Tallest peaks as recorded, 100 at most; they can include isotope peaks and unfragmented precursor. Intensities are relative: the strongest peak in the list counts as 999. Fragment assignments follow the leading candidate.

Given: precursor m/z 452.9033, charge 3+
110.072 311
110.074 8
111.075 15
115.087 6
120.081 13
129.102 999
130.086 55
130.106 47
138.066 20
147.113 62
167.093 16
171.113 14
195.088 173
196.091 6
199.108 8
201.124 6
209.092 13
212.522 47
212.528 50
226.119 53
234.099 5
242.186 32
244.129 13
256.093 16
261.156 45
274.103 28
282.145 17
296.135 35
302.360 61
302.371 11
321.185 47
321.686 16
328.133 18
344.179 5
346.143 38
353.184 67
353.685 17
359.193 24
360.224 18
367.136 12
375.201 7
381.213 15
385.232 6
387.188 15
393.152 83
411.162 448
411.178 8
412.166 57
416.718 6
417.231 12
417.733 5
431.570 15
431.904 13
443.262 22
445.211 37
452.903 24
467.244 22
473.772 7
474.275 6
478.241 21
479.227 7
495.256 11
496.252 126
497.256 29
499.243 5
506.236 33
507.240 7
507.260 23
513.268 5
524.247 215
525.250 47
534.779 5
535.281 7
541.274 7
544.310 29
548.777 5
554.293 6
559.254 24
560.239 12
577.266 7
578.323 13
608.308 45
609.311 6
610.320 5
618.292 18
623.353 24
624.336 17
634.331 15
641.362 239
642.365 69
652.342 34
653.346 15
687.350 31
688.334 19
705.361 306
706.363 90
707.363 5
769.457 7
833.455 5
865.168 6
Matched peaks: 147.11 -> y1 +K, 261.16 -> y2 +N, 360.22 -> y3 +V, 507.26 -> y4 +M(ox), 608.31 -> y5 +T, 705.36 -> y6 +P, 353.18 -> y6^2, 833.46 -> y7 +K, 417.23 -> y7^2, 473.77 -> y8^2 +I, 195.09 -> b2 +HG, 296.14 -> b3 +T, 411.16 -> b4 +D, 524.25 -> b5 +I, 652.34 -> b6 +K, 375.20 -> b7^2 +P, 499.24 -> b9^2 +TM(ox), 548.78 -> b10^2 +V, 129.10 -> y1-H2O, 130.09 -> y1-NH3, 244.13 -> y2-NH3, 443.26 -> y4-CH4SO, 544.31 -> y5-CH4SO, 641.36 -> y6-CH4SO, 687.35 -> y6-H2O, 688.33 -> y6-NH3, 321.19 -> y6-CH4SO^2, 344.18 -> y6-H2O^2, 769.46 -> y7-CH4SO, 385.23 -> y7-CH4SO^2, 393.15 -> b4-H2O, 506.24 -> b5-H2O, 634.33 -> b6-H2O, 416.72 -> b8-H2O^2, 167.09 -> a2, 496.25 -> a5, 431.57 -> parent-CH4SO^3, 452.90 -> parent^3, 171.11 -> internal PT-CO, 199.11 -> internal PT, 242.19 -> internal IK, 256.09 -> internal GTD-H2O, 274.10 -> internal GTD, 328.13 -> internal PTM(ox)-H2O, 346.14 -> internal PTM(ox), 387.19 -> internal GTDI, 445.21 -> internal PTM(ox)V, 559.25 -> internal PTM(ox)VN, 110.07 -> immonium H, 111.08 -> immonium H iso1, 130.11 -> y1-H2O iso1, 196.09 -> b2 iso1, 321.69 -> y6-CH4SO^2 iso1, 353.69 -> y6^2 iso1, 412.17 -> b4 iso1, 417.73 -> y7^2 iso1, 431.90 -> parent-CH4SO^3 iso1, 474.28 -> y8^2 iso1, 497.26 -> a5 iso1, 507.24 -> b5-H2O iso1, 525.25 -> b5 iso1, 609.31 -> y5 iso1, 642.37 -> y6-CH4SO iso1, 653.35 -> b6 iso1, 706.36 -> y6 iso1, 707.36 -> y6 iso2
Call: HGTDIKPTM(ox)VNK - 99%
PTMs: oxidation on M9; Elemental formula: C57H97N17O19S; Theoretical neutral mass: 1355.6867 Da; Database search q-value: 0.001; Protein: Cytochrome c oxidase subunit 2 (coxB, A0A2S6EUF6); Species: Legionella pneumophila; Neutral mass: 1355.688 Da

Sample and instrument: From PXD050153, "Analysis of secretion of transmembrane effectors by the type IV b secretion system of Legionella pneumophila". The sample derives from Legionella pneumophila. Enzymatic digestion was performed using trypsin. Recorded with HCD fragmentation (instrument: Q Exactive).